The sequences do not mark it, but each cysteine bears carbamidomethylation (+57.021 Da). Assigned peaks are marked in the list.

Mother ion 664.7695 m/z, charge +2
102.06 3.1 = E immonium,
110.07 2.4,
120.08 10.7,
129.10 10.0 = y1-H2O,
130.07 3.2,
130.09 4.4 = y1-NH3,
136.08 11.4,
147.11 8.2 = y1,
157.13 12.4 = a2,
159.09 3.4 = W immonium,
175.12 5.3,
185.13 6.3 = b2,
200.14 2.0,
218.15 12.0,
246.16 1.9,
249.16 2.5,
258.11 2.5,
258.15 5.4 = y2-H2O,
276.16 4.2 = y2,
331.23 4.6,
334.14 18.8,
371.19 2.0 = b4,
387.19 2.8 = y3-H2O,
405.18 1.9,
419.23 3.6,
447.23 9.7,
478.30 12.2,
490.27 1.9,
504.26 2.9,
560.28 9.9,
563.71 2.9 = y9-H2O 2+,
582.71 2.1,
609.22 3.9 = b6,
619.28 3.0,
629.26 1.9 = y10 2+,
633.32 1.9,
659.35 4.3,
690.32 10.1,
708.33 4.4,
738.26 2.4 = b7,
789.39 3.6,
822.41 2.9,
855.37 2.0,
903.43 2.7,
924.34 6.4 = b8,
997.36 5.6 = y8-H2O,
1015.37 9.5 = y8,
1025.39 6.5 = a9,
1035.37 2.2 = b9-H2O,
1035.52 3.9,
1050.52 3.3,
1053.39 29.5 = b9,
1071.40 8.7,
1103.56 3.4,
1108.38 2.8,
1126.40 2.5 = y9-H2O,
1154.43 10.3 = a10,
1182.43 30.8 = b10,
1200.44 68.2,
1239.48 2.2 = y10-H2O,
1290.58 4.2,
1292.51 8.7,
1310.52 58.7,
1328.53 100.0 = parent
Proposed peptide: ALEGEAEWEEK and a calcium ion in place of two protons (+37.947 Da), position not fixed by the fragments, good

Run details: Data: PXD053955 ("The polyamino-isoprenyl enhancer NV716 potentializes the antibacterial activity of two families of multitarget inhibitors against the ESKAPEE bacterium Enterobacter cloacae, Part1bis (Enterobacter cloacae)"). Species: Enterobacter cloacae. Sample conditions: strain: ATCC 23355; material: cell lysate; extract: streptavidin enrichment of click-labelled proteins. Proteins were subjected to digestion with trypsin. Run on Q Exactive Plus. Note that fragments of known charge are reported as if singly charged.